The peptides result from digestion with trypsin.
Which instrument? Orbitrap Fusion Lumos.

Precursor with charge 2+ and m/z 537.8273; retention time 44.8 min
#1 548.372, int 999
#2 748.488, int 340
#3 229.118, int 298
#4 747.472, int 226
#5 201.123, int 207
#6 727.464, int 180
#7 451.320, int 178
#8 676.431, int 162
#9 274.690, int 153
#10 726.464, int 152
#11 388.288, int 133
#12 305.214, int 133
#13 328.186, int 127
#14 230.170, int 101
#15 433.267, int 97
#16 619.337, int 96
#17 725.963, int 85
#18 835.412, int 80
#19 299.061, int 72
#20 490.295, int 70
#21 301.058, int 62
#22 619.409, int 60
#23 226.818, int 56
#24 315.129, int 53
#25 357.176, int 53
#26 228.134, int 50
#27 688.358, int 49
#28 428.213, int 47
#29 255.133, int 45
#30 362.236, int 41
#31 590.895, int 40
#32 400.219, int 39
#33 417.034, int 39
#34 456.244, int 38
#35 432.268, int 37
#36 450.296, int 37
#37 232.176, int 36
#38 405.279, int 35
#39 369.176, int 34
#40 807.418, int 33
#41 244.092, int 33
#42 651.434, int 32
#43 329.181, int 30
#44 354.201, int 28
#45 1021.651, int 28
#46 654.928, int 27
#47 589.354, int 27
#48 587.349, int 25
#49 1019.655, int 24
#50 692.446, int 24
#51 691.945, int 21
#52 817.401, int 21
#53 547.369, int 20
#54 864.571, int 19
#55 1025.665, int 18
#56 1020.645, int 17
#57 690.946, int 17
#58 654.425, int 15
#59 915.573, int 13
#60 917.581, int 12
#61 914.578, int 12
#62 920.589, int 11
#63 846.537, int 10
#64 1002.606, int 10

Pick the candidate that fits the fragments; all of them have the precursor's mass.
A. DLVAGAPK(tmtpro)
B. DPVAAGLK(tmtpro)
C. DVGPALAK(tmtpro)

DLVAGAPK(tmtpro), labeled A. The counts of b and y ions that match are 9 for A, 1 for B and 2 for C.

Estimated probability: 0.99
Interpreted peaks: y2 = 548.372, b2 = 229.118, y5 = 747.472, a2 = 201.123, y1 = 451.320, y4 = 676.431, whole tag = 305.214, b3 = 328.186, y3 = 619.409, internal VAG = 228.134, b5 = 456.244, y6 = 846.537